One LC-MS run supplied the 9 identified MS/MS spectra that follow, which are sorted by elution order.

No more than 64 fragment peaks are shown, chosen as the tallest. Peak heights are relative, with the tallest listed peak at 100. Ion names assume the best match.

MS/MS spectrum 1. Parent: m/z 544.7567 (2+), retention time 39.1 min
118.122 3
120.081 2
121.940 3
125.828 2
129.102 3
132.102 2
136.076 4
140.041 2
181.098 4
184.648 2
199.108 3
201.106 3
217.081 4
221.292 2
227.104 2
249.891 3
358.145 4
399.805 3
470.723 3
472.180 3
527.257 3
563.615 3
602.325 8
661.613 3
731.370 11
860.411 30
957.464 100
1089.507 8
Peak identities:
mz,ion
132.102,y1 +L
602.325,y5
731.370,y6 +E
860.411,y7 +E
957.464,y8 +P
358.145,b3 +MPE
470.723,y8-NH3++
201.106,a2
199.108,PE-CO internal
227.104,PE internal
Proposed sequence: MPEEQREGL (0.99)
Share of listed intensity explained: 74%; From protein: TBC1 domain family member 20 (TBC1D20, Q96BZ9); Order not fixed by the main ion series: Q5-G8

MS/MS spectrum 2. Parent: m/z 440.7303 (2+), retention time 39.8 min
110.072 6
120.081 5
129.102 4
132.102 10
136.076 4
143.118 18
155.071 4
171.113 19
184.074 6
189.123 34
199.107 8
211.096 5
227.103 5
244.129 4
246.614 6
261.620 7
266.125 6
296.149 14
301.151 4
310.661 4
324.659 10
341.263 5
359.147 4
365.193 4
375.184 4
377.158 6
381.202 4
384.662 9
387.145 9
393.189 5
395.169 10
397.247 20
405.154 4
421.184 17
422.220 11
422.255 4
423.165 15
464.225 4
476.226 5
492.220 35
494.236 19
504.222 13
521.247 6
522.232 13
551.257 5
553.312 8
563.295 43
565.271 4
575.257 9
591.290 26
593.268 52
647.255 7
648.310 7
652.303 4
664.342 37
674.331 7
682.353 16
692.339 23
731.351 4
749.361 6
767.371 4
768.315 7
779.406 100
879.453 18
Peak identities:
mz,ion
132.102,y1 +L
189.123,y2 +G
553.312,y6
682.353,y7 +E
779.406,y8 +P
199.107,b2 +TP
522.232,b5 +EGH
261.620,b5++
593.268,b6 +A
692.339,b7 +V
749.361,b8 +G
375.184,b8++
664.342,y7-H2O
381.202,y8-H2O++
504.222,b5-H2O
575.257,b6-H2O
674.331,b7-H2O
731.351,b8-H2O
171.113,a2
494.236,a5
565.271,a6
227.103,PE internal
266.125,GHA internal
365.193,GHAV internal
395.169,EGHA internal
421.184,PEGH internal
492.220,PEGHA internal
591.290,PEGHAV internal
110.072,H immonium
Proposed sequence: TPEGHAVGL (0.99)
Share of listed intensity explained: 64%; From protein: DNA-directed RNA polymerase II subunit RPB2 (POLR2B, P30876); Order not fixed by the main ion series: G4-H5

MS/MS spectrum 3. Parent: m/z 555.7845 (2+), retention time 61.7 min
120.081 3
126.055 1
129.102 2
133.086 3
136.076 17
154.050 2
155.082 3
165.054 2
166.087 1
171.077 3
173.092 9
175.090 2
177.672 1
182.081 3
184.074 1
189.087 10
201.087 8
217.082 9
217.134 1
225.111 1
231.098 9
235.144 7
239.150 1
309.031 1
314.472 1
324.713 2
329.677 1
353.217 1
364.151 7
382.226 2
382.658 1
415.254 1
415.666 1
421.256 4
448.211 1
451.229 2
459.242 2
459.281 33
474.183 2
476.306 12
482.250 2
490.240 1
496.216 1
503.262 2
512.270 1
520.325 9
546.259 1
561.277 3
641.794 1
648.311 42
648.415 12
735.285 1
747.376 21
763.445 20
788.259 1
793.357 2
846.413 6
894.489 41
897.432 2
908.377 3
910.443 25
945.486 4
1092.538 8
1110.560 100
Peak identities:
mz,ion
166.087,y1 +F
421.256,y3 +RV
520.325,y4 +V
648.415,y5 +K
324.713,y5++
763.445,y6 +D
382.226,y6++
894.489,y7 +M
512.270,y8++ +E
217.082,b2 +SE
846.413,b7
945.486,b8 +V
503.262,y8-H2O++
189.087,a2
1110.560,parent
120.081,F immonium
Proposed sequence: SEMDKVRVF (0.99)
Share of listed intensity explained: 47%; From protein: Protein-arginine deiminase type-4 (PADI4, Q9UM07); Order not fixed by the main ion series: none
Further peaks fit a co-eluting peptide: AEYVSAREW (2+, m/z 555.77): b2 201.087, b3 364.151, y3 490.240, y4 561.277, y5 648.311, y6 747.376, y7 910.443

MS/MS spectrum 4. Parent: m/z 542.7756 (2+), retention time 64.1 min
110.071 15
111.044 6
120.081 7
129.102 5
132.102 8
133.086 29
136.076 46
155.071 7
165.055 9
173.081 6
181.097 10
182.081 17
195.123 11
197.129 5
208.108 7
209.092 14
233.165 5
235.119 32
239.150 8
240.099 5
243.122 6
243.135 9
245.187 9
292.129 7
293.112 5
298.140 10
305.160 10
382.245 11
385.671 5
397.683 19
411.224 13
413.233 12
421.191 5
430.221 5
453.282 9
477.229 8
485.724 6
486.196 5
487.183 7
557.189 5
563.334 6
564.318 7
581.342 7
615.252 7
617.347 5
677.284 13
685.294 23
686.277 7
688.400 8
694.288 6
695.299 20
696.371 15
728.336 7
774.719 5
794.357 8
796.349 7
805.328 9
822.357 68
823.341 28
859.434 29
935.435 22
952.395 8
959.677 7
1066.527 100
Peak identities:
mz,ion
132.102,y1 +L
245.187,y2 +L
382.245,y3 +H
453.282,y4 +A
581.342,y5 +Q
696.371,y6 +D
859.434,y7 +Y
430.221,y7++
477.229,b8++
564.318,y5-NH3
208.108,b2-H2O
209.092,b2-NH3
486.196,b4-H2O
487.183,b4-NH3
685.294,b6-H2O
686.277,b6-NH3
822.357,b7-H2O
823.341,b7-NH3
935.435,b8-H2O
110.071,H immonium
136.076,Y immonium
Proposed sequence: QPYDQAHLL (0.99)
Share of listed intensity explained: 41%; From protein: Zinc finger protein SNAI1 (SNAI1, O95863); Order not fixed by the main ion series: Q1-P2

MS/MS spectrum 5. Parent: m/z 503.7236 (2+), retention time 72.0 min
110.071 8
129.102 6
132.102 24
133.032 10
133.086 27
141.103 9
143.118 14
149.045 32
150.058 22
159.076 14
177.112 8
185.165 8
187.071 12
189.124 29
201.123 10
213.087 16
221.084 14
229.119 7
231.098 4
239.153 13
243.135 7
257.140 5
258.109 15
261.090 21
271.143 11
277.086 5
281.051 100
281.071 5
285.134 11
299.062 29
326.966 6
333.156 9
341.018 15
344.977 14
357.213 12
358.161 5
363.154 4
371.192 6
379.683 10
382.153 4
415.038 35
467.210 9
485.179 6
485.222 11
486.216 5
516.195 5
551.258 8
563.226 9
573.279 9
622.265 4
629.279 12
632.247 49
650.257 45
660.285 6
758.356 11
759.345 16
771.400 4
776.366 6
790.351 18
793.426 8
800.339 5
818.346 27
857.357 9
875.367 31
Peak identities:
mz,ion
150.058,y1 +M
187.071,b2 +DA
258.109,b3 +A
371.192,b4 +I
629.279,b6 +EE
261.090,y2-H2O
159.076,a2
Proposed sequence: DAAIEEVEM (0.90)
Share of listed intensity explained: 11%; From protein: YLP motif-containing protein 1 (YLPM1, P49750); Order not fixed by the main ion series: D1-A2, V7-E8

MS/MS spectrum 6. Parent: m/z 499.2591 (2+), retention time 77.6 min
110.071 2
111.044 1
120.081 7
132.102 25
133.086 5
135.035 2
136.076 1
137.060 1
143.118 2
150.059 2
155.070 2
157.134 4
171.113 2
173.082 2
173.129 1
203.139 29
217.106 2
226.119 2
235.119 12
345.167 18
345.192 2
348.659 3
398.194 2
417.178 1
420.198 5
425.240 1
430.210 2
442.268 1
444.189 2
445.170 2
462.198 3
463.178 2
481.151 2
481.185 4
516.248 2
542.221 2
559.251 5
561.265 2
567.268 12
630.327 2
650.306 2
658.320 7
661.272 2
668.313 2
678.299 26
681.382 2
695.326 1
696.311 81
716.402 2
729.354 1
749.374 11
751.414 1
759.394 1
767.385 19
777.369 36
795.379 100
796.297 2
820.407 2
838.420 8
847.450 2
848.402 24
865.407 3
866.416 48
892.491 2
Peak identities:
mz,ion
132.102,y1 +L
203.139,y2 +A
235.119,b2 +HP
420.198,b4 +QG
567.268,b5 +F
696.311,b6 +E
348.659,b6++
795.379,b7 +V
398.194,b7++
866.416,b8 +A
217.106,b2-H2O
345.167,b3-H2O
678.299,b6-H2O
777.369,b7-H2O
848.402,b8-H2O
668.313,a6
767.385,a7
838.420,a8
143.118,VA-CO internal
171.113,VA internal
226.119,PQ internal
430.210,PQGF internal
462.198,QGFE internal
559.251,PQGFE internal
658.320,PQGFEV internal
110.071,H immonium
120.081,F immonium
Proposed sequence: HPQGFEVAL (0.99)
Share of listed intensity explained: 86%; From protein: Transmembrane protein 187 (TMEM187, Q14656); Order not fixed by the main ion series: H1-P2, Q3-G4

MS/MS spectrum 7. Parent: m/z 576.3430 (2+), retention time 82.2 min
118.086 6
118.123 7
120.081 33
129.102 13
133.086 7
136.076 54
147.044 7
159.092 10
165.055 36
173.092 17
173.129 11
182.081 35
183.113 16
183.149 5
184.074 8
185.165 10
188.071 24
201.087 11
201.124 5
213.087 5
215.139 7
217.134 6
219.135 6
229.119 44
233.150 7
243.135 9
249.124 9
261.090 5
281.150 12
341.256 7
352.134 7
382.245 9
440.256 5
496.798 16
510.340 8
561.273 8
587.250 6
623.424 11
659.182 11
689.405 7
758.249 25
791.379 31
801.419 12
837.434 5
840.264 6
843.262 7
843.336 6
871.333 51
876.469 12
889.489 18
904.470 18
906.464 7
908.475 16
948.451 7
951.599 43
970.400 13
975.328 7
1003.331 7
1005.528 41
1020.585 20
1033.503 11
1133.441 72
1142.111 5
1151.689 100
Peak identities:
mz,ion
382.245,y3 +HLL
510.340,y4 +K
623.424,y5 +L
951.599,y8 +SQI
201.087,b2 +AE
1020.585,b9
889.489,b8-H2O
173.092,a2
Proposed sequence: AESQILKHLL (0.90)
Share of listed intensity explained: 13%; From protein: Nicotinamide N-methyltransferase (NNMT, P40261); Order not fixed by the main ion series: A1-E2, S3-I5, H8-L9

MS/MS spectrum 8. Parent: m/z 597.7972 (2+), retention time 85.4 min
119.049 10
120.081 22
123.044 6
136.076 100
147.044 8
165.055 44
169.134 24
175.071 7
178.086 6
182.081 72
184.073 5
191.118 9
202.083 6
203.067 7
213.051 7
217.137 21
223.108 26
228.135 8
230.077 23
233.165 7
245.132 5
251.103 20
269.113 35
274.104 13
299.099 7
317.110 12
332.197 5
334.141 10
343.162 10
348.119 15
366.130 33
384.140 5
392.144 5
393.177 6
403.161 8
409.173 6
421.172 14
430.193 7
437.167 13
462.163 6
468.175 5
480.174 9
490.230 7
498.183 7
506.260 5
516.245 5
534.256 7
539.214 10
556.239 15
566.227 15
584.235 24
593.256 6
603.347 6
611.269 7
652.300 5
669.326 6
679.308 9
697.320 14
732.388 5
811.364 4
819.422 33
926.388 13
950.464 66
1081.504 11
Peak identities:
mz,ion
603.347,y5
732.388,y6 +E
819.422,y7 +S
950.464,y8 +M
1081.504,y9 +M
245.132,b2 +LM
217.137,a2
Proposed sequence: LMMSEDRISL (0.99)
Share of listed intensity explained: 16%; From protein: Glutamine--fructose-6-phosphate aminotransferase [isomerizing] 2 (GFPT2, O94808); Order not fixed by the main ion series: D6-L10
Further peaks fit a co-eluting peptide: YSDAFLNDSY (2+, m/z 597.75): y1 182.081, b2 251.103, y2 269.113, b3 366.130, y3 384.140, b4 437.167, y4 498.183, b5 584.235, y5 611.269, b6 697.320, b7 811.364, b8 926.388

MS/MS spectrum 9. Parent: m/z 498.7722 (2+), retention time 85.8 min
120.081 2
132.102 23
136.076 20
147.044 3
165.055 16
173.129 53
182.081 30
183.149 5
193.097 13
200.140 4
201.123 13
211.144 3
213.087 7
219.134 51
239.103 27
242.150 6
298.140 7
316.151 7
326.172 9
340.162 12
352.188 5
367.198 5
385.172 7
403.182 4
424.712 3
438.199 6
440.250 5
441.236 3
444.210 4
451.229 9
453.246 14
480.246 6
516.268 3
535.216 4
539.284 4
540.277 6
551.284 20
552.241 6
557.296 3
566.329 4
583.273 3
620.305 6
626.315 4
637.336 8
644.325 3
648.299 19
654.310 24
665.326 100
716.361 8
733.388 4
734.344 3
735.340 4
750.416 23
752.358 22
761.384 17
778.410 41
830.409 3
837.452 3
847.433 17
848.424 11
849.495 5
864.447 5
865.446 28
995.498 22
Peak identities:
mz,ion
132.102,y1 +L
219.134,y2 +S
211.144,b2 +LP
326.172,b3 +D
551.284,b5 +PQ
665.326,b6 +N
778.410,b7 +I
865.446,b8 +S
201.123,y2-H2O
557.296,y5-NH3
648.299,b6-NH3
761.384,b7-NH3
847.433,b8-H2O
848.424,b8-NH3
183.149,a2
750.416,a7
837.452,a8
213.087,PD internal
340.162,PQN internal
438.199,PDPQ internal
453.246,PQNI internal
540.277,PQNIS internal
552.241,PDPQN internal
Proposed sequence: LPDPQNISL (0.99)
Share of listed intensity explained: 54%; From protein: tRNA-splicing endonuclease subunit Sen15 (TSEN15, Q8WW01); Order not fixed by the main ion series: L1-P2, P4-Q5
Further peaks fit a co-eluting peptide: SIDSLQLGY (2+, m/z 498.26): y1 182.081, y2 239.103, b3 316.151, y3 352.188, b4 403.182, y4 480.246, b5 516.268, b6 644.325

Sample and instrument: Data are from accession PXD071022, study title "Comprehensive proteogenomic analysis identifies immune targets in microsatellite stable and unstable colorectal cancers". The origin of the sample is Homo sapiens. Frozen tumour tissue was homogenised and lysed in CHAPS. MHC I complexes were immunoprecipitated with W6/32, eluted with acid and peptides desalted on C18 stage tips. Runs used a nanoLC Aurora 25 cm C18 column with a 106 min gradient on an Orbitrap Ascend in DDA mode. Sample details: material: primary tumor tissue (rectum); clinical group: rectum adenocarcinoma; extract: HLA class I peptides (W6/32 immunoprecipitation). The spectra come from peptides that were not subjected to protease digestion. The instrument in this experiment was Orbitrap Ascend.